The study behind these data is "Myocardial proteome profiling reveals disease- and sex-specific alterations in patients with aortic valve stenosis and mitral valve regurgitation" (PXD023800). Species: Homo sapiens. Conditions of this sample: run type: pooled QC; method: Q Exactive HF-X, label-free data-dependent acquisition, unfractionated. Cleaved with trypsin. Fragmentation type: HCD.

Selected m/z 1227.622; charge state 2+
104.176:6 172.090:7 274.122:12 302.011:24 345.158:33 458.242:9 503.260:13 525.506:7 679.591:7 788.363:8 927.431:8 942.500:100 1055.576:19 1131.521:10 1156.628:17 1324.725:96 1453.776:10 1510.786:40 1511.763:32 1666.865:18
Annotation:
- 503.260: y4
- 942.500: y9
- 1055.576: y10
- 1156.628: y11
- 1324.725: y13
- 1453.776: y14
- 1510.786: y15
- 1666.865: y17
- 274.122: b2
- 345.158: b3
- 458.242: b4
- 788.363: b7
- 927.431: b9-17
Proposed sequence: IC[Carbamidomethyl]AINSEGVGEPATLPGSVVAQER (fairly high)
Modifications: carbamidomethylation on C2 | Calculated monoisotopic mass: 2453.2220 Da | Intensity explained: 81% | Backbone bonds with an ion: 11 of 23 | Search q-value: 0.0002 | Source protein: Titin (TTN, Q8WZ42) | Species: Homo sapiens | Neutral mass: 2453.229 Da